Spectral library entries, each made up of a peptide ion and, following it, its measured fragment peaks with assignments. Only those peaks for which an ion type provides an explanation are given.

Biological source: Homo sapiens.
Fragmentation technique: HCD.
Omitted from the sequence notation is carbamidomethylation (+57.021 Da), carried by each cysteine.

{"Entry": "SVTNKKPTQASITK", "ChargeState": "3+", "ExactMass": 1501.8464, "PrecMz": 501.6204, "msms": [[129.102,32,"y(1)-H2O"],[130.086,7,"y(1)-NH3"],[147.112,13,"y(1)"],[159.112,100,"a(2)"],[173.128,1,"int. VT-CO"],[187.107,24,"b(2)"],[201.123,1,"int. VT"],[216.098,6,"int. TN"],[230.150,3,"y(2)-H2O"],[243.143,3,"int. NK"],[248.160,13,"y(2)"],[257.196,7,"int. KK"],[288.155,3,"b(3)"],[309.155,2,"int. PTQ-H2O"],[326.181,2,"int. TNK-H2O"],[327.163,5,"int. PTQ"],[344.192,4,"int. TNK"],[361.243,3,"y(3)"],[423.239,4,"y(8) 2+"],[439.588,13,"y(12) 3+"],[448.276,5,"y(4)"],[455.261,3,"int. KPTQ"],[472.287,6,"int. TNKK"],[472.611,3,"y(13) 3+"],[472.945,4,"y(13) 3+ isotope"],[487.288,4,"y(9) 2+"],[495.617,10,"p-H2O 3+"],[519.310,8,"y(5)"],[551.333,7,"y(10) 2+"],[599.347,1,"y(11)-H2O 2+"],[599.842,3,"y(11)-NH3 2+"],[608.354,7,"y(11) 2+"],[641.364,3,"b(6)-NH3"],[647.369,6,"y(6)"],[649.869,5,"y(12)-H2O 2+"],[650.371,10,"y(12)-NH3 2+"],[658.879,51,"y(12) 2+"],[748.423,5,"y(7)"],[827.456,5,"y(8)-H2O"],[845.471,43,"y(8)"],[955.553,3,"y(9)-H2O"],[973.563,9,"y(9)"]]}
Certainty: 99%

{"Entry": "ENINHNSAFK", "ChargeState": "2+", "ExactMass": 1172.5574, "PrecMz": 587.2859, "msms": [[110.072,18,"H immonium"],[120.081,62,"F immonium"],[129.102,65,"y(1)-H2O"],[130.086,60,"y(1)-NH3"],[147.113,79,"y(1)"],[200.139,13,"int. NI-CO"],[216.098,11,"a(2)"],[226.082,68,"b(2)-H2O"],[228.134,11,"int. NI"],[244.093,100,"b(2)"],[252.109,27,"int. NH"],[276.171,13,"y(2)-H2O"],[294.181,67,"y(2)"],[339.171,13,"b(3)-H2O"],[352.180,11,"y(6) 2+"],[357.177,12,"b(3)"],[365.222,13,"y(3)"],[396.175,9,"b(7)-H2O 2+"],[409.202,23,"y(7) 2+"],[410.177,10,"int. HNSA"],[452.251,27,"y(4)"],[453.186,8,"int. NHNS"],[457.232,10,"y(8)-NH3 2+"],[465.744,24,"y(8) 2+"],[522.766,23,"y(9) 2+"],[549.268,9,"y(5)-NH3"],[566.294,60,"y(5)"],[578.281,92,"p-H2O 2+"],[590.269,15,"b(5)-H2O"],[608.278,13,"b(5)"],[703.352,74,"y(6)"],[705.297,9,"b(6)-NH3"],[722.322,12,"b(6)"],[791.343,25,"b(7)-H2O"],[800.369,27,"y(7)-NH3"],[809.354,13,"b(7)"],[817.395,98,"y(7)"],[862.380,41,"b(8)-H2O"],[880.391,28,"b(8)"],[930.480,31,"y(8)"],[1009.453,14,"b(9)-H2O"],[1010.441,14,"b(9)-NH3"],[1027.464,18,"b(9)"]]}
Certainty: 99%

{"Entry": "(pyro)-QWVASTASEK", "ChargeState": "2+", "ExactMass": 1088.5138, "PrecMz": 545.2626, "msms": [[129.102,32,"y(1)-H2O"],[130.086,4,"y(1)-NH3"],[143.117,7,"int. VA-CO"],[147.112,11,"y(1)"],[159.076,2,"int. AS"],[171.112,9,"int. VA"],[258.144,6,"y(2)-H2O"],[270.123,19,"a(2)"],[276.154,6,"y(2)"],[280.107,6,"b(2)-H2O"],[298.118,25,"b(2)"],[363.186,18,"y(3)"],[369.191,18,"a(3)"],[387.701,2,"y(8)-H2O 2+"],[397.186,37,"b(3)"],[416.213,2,"y(4)-H2O"],[434.224,18,"y(4)"],[468.221,9,"b(4)"],[517.255,2,"y(5)-H2O"],[535.269,19,"y(5)"],[604.289,6,"y(6)-H2O"],[622.302,75,"y(6)"],[675.328,13,"y(7)-H2O"],[693.339,100,"y(7)"],[774.397,2,"y(8)-H2O"],[792.409,18,"y(8)"]]}
Certainty: 99%